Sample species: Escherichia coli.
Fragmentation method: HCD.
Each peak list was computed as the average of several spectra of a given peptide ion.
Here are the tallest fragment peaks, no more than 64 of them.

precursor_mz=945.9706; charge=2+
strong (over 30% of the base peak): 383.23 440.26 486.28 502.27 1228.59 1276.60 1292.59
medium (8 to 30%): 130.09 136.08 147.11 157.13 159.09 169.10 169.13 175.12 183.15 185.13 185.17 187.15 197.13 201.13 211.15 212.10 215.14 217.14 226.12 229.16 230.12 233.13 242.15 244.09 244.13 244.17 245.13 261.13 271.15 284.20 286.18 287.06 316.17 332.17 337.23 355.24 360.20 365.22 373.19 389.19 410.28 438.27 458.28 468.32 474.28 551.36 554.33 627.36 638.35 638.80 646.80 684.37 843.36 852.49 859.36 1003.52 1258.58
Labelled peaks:
  147.11 y1
  1276.60 y11
  638.80 y11^2
  185.13 b2
  332.17 b3
  502.27 b5
  130.09 y1-17
  1258.58 y11-18
  438.27 b5-64
  551.36 b6-64
  157.13 a2
  474.28 a5
  159.09 imm. W
Possible peptides:
* IAM(ox)LGIPPSDMSIDWTK [0.50]
* IAMLGIPPSDM(ox)SIDWTK [0.40]
Taxon: Escherichia coli